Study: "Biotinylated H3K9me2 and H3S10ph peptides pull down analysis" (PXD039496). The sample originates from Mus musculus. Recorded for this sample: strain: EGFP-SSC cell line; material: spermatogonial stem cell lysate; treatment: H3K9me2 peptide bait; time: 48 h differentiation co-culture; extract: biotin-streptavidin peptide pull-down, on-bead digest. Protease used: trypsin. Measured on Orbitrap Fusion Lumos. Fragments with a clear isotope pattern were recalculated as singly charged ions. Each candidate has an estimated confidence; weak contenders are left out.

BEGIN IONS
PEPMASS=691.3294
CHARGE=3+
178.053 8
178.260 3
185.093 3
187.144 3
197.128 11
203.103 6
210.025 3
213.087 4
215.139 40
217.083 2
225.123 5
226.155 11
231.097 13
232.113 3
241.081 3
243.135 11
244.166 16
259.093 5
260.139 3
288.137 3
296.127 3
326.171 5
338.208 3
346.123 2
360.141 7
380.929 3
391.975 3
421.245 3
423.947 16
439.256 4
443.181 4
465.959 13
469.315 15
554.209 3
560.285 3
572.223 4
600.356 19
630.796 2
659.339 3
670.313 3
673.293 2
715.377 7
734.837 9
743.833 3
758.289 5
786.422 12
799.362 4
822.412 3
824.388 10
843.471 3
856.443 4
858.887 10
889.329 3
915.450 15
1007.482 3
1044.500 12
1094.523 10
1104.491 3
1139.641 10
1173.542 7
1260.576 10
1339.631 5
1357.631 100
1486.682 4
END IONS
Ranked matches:
1. EIITEEPSEEEADMPKPK 0.99
Elemental formula: C88H142N20O35S
Error: -0.2 ppm
Bonds covered: 13 of 17
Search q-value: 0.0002
From protein: Nucleolar RNA helicase 2 (Ddx21, Q9JIK5)
Position in protein: 111-128
Organism: Mus musculus
Order not shown by the fragments: E1-I2, T4-E5, P15-K16, P17-K18
Peak identities: y12 (1357.63), a2 (215.14), y5 (600.36), y2 (244.17), y8 (915.45), y4 (469.32), internal TE (231.10), y9 (1044.50), y7 (786.42), b2 (243.14), y2-H2O (226.16), y11 (1260.58), y15++ (858.89), y13-H2O++ (734.84), y10 (1173.54), y6 (715.38), internal TEE (360.14), internal TE-CO (203.10), b2-H2O (225.12), y12-H2O (1339.63), internal EE (259.09), y13 (1486.68), b4-H2O (439.26), y14-H2O++ (799.36), internal TE-H2O (213.09), internal PSEEE (572.22), internal EEPS (443.18), b3-H2O (338.21), y12-H2O++ (670.31), internal EE-H2O (241.08), internal PS (185.09), y13++ (743.83), y11++ (630.80), internal SE (217.08), internal SEE (346.12)